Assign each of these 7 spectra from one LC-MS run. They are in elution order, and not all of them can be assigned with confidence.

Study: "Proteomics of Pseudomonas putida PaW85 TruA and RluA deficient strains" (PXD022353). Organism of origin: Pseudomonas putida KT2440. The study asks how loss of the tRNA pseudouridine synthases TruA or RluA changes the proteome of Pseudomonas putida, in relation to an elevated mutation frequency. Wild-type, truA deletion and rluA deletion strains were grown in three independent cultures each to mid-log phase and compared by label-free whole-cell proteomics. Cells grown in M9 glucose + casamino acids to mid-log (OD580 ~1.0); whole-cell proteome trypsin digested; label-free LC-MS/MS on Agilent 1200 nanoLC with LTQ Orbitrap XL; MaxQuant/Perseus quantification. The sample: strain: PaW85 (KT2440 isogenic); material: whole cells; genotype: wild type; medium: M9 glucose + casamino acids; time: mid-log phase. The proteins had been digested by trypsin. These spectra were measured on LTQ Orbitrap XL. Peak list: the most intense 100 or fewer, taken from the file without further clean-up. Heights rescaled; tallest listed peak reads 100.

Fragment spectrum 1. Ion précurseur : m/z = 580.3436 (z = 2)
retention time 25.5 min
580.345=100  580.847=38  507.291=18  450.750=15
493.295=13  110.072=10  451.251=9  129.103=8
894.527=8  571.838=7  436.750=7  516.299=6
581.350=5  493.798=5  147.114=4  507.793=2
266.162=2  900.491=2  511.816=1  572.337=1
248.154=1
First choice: HKGRLNGHIK, 90%
Peak labels: parent++ 580.345, parent++ 13C 580.847, b9++ 507.291, b8++ 450.750, Imm-H 110.072, b8++ 13C 451.251, y1-H2O 129.103, y8 894.527, parent-NH3++ 571.838, parent++ 13C2 581.350, y1 147.114, b9++ 13C 507.793, b2 266.162, b8 900.491, y9++ 511.816, parent-NH3++ 13C 572.337, b2-H2O 248.154

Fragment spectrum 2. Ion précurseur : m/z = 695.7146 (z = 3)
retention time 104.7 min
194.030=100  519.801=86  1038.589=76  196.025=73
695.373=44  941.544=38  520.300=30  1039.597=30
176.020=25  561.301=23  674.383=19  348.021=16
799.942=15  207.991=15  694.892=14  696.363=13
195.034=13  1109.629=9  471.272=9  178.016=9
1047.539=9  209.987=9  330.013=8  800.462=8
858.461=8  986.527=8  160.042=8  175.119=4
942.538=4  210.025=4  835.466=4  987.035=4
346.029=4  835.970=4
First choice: LSNTAFVDKAPPAVIEKER, 99%
Peak labels: y9++ 519.801, y9 1038.589, y8 941.544, y9++ 13C 520.300, y9 13C 1039.597, y4 561.301, y5 674.383, y14++ 799.942, y10 1109.629, y8++ 471.272, b10 1047.539, y18++ 986.527, y1 175.119, y15++ 835.466, y18++ 13C 987.035, y15++ 13C 835.970

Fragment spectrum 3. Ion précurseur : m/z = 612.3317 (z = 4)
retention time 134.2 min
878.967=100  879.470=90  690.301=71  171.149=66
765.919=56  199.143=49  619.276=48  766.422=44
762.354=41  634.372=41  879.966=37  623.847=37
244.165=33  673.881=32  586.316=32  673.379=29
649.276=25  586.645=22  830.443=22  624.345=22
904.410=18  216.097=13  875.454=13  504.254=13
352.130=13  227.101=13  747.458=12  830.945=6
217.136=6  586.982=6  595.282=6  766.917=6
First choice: VVITNYPEGQVEQLELPRHPK, 90%
Peak labels: y15++ 878.967, y15++ 13C 879.470, a2 171.149, y13++ 765.919, b2 199.143, y13++ 13C 766.422, y5 634.372, y15++ 13C2 879.966, y10++ 623.847, y2 244.165, y11++ 13C 673.881, y15+++ 586.316, y11++ 673.379, y15+++ 13C 586.645, y14++ 830.443, y10++ 13C 624.345, internal TN 216.097, internal PE 227.101, y6 747.458, y14++ 13C 830.945, y15+++ 13C2 586.982

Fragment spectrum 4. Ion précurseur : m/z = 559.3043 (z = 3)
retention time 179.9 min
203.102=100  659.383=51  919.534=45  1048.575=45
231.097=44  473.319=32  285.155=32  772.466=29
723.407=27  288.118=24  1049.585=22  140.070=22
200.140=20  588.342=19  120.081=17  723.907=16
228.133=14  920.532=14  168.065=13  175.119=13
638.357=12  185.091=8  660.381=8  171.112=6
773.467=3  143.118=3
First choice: TEGLNIEFLADGIKR, 50%; else TEGLNIEFIADGIKR, 50%
Mass alone cannot separate the I and L versions.
Peak labels, taking the likeliest candidate: a2 203.102, y6 659.383, y8 919.534, y9 1048.575, b2 231.097, y4 473.319, internal GLN 285.155, y7 772.466, y13++ 723.407, b3 288.118, y9 13C 1049.585, y3-NH3++ 200.140, y5 588.342, Imm-F 120.081, y13++ 13C 723.907, internal LN 228.133, y8 13C 920.532, y1 175.119, y11++ 638.357, y6 13C 660.381, internal GL 171.112, y7 13C 773.467, internal GL-CO 143.118

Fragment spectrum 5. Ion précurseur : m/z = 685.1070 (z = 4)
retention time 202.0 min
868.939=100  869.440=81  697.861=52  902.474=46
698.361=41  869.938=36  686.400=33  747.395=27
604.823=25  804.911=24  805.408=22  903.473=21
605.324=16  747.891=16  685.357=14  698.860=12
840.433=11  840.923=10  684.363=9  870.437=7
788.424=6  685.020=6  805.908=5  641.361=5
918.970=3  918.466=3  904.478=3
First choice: ILREEFNVGADVWSVTSFNELRR, 90%
Peak labels: y15++ 868.939, y15++ 13C 869.440, y11++ 697.861, b7 902.474, y11++ 13C 698.361, y15++ 13C2 869.938, y12++ 747.395, y10++ 604.823, y13++ 804.911, y13++ 13C 805.408, b7 13C 903.473, y10++ 13C 605.324, y12++ 13C 747.891, y11++ 13C2 698.860, y14++ 840.433, y15++ 13C3 870.437, b6 788.424, y13++ 13C2 805.908, b5 641.361, y16++ 13C 918.970, y16++ 918.466, b7 13C2 904.478

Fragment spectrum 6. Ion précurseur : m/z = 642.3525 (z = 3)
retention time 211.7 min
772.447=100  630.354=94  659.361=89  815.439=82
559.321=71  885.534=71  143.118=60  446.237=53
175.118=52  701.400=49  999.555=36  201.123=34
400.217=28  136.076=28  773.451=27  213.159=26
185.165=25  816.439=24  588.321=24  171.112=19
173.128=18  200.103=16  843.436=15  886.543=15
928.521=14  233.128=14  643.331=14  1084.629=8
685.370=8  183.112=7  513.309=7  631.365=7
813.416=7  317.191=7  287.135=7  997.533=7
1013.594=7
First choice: GIADQTNLLALNAAIEAAR, 75%; else GLADQTNLLALNAAIEAAR, 25%
Mass alone cannot separate the I and L versions.
Peak labels, taking the likeliest candidate: y6 630.354, y8 815.439, y5 559.321, a2 143.118, y4 446.237, y1 175.118, y7 701.400, y10 999.555, y8 13C 816.439, b2 171.112, y9 928.521, b8 813.416, y3 317.191, b10 997.533
Apparently also in the isolation window: ISAQLLANWLR, 2+, precursor 642.87. Ions: b2 201.123, b4 400.217, y5 659.361, y6 772.447, y7 885.534, y8 1013.594, y9 1084.629

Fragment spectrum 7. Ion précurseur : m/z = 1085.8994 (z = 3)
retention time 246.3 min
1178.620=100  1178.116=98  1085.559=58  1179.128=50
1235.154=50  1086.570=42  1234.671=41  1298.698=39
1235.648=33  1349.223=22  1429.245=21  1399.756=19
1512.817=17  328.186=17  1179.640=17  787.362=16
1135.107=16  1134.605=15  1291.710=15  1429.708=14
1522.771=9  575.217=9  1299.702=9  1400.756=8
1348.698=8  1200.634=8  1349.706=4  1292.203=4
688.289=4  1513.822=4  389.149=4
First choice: LVDAC[Carbamidomethyl]DLISNDATLQIITPKDEEGLEIIR picked at isotope +1, 75%; else LVDAC[Carbamidomethyl]DIIDSDATLQIITPKDEEGLEIIR, 15%
Different peptides fit this precursor.
Peak labels, taking the likeliest candidate: y21++ 13C 1178.620, y21++ 1178.116, parent+++ 1085.559, y21++ 13C2 1179.128, y22++ 1234.671, y11 1298.698, y12 1399.756, y13 1512.817, b3 328.186, b7 787.362, y20++ 13C 1135.107, y20++ 1134.605, y11 13C 1299.702, y12 13C 1400.756, y24++ 1348.698, y13 13C 1513.822, internal C[Carbamidomethyl]DL 389.149